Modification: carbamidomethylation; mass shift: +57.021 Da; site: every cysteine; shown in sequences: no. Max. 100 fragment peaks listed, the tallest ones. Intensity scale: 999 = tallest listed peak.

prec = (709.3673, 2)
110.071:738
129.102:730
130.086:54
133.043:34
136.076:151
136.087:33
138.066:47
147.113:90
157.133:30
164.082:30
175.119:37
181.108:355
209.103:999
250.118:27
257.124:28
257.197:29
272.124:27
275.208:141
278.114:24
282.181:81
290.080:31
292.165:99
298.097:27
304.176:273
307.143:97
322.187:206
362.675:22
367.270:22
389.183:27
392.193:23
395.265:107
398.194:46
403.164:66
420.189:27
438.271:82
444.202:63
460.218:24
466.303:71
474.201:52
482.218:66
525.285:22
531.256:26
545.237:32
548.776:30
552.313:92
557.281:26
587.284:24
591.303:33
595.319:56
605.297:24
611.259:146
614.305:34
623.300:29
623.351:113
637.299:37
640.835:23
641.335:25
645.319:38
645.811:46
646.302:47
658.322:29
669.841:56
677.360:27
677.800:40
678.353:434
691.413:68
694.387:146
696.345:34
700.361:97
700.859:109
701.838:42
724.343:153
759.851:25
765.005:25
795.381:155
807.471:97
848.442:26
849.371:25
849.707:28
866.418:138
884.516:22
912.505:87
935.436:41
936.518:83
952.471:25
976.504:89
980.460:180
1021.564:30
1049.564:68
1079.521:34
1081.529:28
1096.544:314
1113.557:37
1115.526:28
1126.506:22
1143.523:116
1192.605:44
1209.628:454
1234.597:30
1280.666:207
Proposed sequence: HAICEIAANYKK
Reliability: 99%
Formula: C62H100N18O18S | Error: +1.2 ppm | Share of listed intensity explained: 75% | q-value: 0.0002 | Taxon: Homo sapiens | Precursor neutral mass: 1416.720 Da | Stretches of unproven order: none
Annotation:
147.113  y_1
275.208  y_2
438.271  y_3
552.313  y_4
623.351  y_5
694.387  y_6
807.471  y_7
936.518  y_8
1096.544  y_9
548.776  y_9^2
1209.628  y_10
1280.666  y_11
640.835  y_11^2
209.103  b_2
322.187  b_3
482.218  b_4
611.259  b_5
724.343  b_6
362.675  b_6^2
795.381  b_7
398.194  b_7^2
866.418  b_8
980.460  b_9
1143.523  b_10
129.102  y_1-18
130.086  y_1-17
257.197  y_2-18
677.360  y_6-17
1079.521  y_9-17
1192.605  y_10-17
304.176  b_3-18
1126.506  b_10-17
181.108  a_2
696.345  a_6
952.471  a_9
1115.526  a_10
700.361  parent-18^2
700.859  parent-17^2
250.118  internal NY-28
257.124  internal AAN
278.114  internal NY
290.080  internal CE
292.165  internal YK
403.164  internal ICE
420.189  internal AANY
474.201  internal AICE
110.071  H immonium
133.043  C(cam) immonium
136.076  Y immonium
641.335  y_11^2 13C

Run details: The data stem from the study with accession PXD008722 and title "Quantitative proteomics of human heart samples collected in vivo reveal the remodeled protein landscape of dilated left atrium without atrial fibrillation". The sample was prepared from Homo sapiens. Sample conditions: material: right atrium biopsy; clinical group: mitral valve regurgitation; fraction: 7. The protease used was trypsin. MS2 spectra: HCD, acquired on Q Exactive.